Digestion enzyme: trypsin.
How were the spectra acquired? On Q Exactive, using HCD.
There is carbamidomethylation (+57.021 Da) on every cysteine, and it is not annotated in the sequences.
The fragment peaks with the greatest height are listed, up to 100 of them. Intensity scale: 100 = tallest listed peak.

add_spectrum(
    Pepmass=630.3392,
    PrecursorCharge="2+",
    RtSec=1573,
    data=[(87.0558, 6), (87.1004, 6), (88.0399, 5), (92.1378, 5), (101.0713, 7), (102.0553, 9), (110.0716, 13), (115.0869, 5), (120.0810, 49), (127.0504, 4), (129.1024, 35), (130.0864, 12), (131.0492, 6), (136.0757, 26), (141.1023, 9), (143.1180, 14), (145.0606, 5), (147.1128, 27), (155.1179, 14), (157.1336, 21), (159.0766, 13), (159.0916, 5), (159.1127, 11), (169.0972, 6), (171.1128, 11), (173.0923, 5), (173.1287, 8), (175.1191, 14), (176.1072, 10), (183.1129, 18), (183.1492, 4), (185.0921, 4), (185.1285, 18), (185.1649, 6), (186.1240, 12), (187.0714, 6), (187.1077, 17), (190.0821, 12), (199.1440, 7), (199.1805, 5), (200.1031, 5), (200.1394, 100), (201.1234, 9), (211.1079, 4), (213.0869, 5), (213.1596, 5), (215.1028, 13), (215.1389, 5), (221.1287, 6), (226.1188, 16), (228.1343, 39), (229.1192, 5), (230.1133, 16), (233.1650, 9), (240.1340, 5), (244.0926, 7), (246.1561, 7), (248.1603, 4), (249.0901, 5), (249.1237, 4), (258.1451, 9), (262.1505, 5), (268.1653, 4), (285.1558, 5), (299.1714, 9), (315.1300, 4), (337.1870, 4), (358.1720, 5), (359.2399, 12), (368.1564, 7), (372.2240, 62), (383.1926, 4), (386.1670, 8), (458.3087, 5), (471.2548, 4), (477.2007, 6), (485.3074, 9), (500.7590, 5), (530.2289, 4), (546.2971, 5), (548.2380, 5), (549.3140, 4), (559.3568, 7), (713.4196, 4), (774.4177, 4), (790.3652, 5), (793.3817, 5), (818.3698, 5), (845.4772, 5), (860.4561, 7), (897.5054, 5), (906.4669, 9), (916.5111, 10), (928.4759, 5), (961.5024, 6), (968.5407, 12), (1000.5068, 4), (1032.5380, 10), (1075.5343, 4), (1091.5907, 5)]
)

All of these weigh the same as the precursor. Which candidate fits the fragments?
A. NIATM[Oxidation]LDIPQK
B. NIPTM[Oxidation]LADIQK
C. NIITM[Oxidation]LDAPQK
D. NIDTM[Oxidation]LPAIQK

Choice A (NIATM[Oxidation]LDIPQK). The counts of b and y ions that match are 9 for A, 3 for B, 4 for C and 3 for D.

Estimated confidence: high, 99%
Fragment matches: a1 87.0558 | D immonium 88.0399 | Q immonium 101.0713 | y1-H2O 129.1024 | y1-NH3 130.0864 | y1 147.1128 | a2 200.1394 | b2-NH3 211.1079 | b2 228.1343 | y2-NH3 258.1451 | b3 299.1714 | y3 372.2240 | b4-NH3 383.1926 | int. TM[Oxidation]LD 477.2007 | y4 485.3074 | b5-NH3 530.2289 | y6 713.4196 | y7 860.4561 | y8-CH4SO 897.5054 | y8 961.5024 | y9-CH4SO 968.5407 | y9 1032.5380